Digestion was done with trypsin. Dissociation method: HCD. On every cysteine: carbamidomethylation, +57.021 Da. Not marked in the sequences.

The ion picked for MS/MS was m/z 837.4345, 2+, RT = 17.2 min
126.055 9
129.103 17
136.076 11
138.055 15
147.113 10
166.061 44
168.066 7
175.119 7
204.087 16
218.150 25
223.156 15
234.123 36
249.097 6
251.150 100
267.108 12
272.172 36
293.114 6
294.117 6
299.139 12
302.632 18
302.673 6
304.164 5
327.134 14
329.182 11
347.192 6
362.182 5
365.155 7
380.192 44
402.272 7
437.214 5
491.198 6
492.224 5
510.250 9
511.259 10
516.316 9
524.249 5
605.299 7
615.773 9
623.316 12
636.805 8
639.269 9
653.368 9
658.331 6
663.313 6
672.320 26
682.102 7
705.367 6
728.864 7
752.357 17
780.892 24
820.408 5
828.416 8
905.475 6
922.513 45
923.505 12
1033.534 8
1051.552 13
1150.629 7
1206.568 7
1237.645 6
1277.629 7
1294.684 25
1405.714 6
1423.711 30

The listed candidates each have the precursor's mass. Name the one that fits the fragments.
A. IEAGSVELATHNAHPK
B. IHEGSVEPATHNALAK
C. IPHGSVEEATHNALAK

Best fit: B

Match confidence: firm
Ions assigned:
- 129.103: y1-H2O
- 147.113: y1
- 218.150: y2
- 223.156: a2
- 249.097: int HE-H2O
- 251.150: b2
- 267.108: int HE
- 362.182: b3-H2O
- 380.192: b3
- 402.272: y4
- 437.214: b4
- 511.259: b10^2
- 516.316: y5
- 524.249: b5
- 605.299: b6-H2O
- 623.316: b6
- 636.805: b12^2
- 653.368: y6
- 663.313: b13-H2O^2
- 672.320: b13^2
- 728.864: b14^2
- 752.357: b7
- 780.892: y15^2
- 828.416: parent-H2O^2
- 905.475: y9-NH3
- 922.513: y9
- 1033.534: y10-H2O
- 1051.552: y10
- 1150.629: y11
- 1237.645: y12
- 1277.629: y13-NH3
- 1294.684: y13
- 1405.714: y14-H2O
- 1423.711: y14